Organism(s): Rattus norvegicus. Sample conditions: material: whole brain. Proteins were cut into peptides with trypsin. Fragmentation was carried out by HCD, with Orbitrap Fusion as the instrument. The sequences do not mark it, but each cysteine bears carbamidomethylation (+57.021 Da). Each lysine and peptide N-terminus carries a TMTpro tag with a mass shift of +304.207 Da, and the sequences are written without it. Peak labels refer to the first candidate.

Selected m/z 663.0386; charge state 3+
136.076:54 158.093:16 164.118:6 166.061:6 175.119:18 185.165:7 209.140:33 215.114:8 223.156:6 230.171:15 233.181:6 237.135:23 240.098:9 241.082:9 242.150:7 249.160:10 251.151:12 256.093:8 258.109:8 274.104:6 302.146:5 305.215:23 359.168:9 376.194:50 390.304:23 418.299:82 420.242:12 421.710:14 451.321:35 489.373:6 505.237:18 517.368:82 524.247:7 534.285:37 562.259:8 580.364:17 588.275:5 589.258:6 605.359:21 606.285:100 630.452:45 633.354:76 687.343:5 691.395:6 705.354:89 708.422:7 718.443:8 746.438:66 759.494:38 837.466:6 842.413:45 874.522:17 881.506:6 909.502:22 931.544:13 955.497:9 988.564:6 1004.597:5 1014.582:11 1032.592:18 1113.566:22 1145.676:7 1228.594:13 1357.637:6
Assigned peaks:
m/z 451.321: y1+
m/z 580.364: y2+
m/z 708.422: y3+
m/z 837.466: y4+
m/z 420.242: b1+
m/z 534.285: b2+
m/z 633.354: b3+
m/z 746.438: b4+
m/z 909.502: b5+
m/z 691.395: y3-NH3+
m/z 605.359: a3+
m/z 718.443: a4+
m/z 881.506: a5+
m/z 136.076: Y immonium
m/z 305.215: cleaved tag
Assignment: DNVLYLQEQEK, very high, 99%
PTMs: only the fixed ones; Monoisotopic mass: 1986.0919 Da; Mass error: +1.0 ppm; Intensity explained: 29%; Protein: ubiquitinyl hydrolase 1 (Usp35, F1M8S4); Taxon: Rattus norvegicus; Measured neutral mass: 1986.094 Da; Residues the ladder does not order: L6-Q7